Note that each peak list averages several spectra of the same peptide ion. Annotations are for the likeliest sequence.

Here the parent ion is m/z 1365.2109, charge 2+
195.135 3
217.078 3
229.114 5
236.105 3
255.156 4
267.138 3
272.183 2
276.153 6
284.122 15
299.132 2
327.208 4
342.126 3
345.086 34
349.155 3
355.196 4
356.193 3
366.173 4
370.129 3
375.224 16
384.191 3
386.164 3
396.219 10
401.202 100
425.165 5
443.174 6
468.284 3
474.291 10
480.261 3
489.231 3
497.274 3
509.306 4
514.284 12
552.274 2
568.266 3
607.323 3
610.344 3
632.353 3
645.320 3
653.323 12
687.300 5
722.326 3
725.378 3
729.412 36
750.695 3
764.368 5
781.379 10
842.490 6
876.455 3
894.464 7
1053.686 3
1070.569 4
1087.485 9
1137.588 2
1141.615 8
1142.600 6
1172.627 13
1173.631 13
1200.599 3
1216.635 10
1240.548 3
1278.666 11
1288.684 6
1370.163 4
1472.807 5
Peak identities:
y2 +EK: 276.153
y3 +V: 375.224
y4 +V: 474.291
y6 +SA: 632.353
y7 +P: 729.412
y8 +L: 842.490
y10 +NN: 1070.569
y11 +A: 1141.615
y12 +F: 1288.684
y14 +AL: 1472.807
y22²⁺: 1172.627
b4: 386.164
b7 +PGL: 653.323
b8 +Q: 781.379
b9 +I: 894.464
b9-H2O: 876.455
internal-SPN: 299.132
internal-PSAV: 355.196
internal-PNPG: 366.173
internal-PGLQ: 396.219
internal-PGLQI: 509.306
internal-PNPGLQ: 607.323
y11 isotope: 1142.600
Interpretation: SSPNPGLQITDFALFANNLPSAVVEK (high, 99%)
PTMs: none; Elemental formula: C123H193N31O39; Monoisotopic mass: 2728.4072 Da; Matched intensity: 37%; Residues the ladder does not order: S1-N4, P5-L7, T10-F12, A13-L14, S21-A22, E25-K26

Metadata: The material is from Zea mays. The method of fragmentation was CID.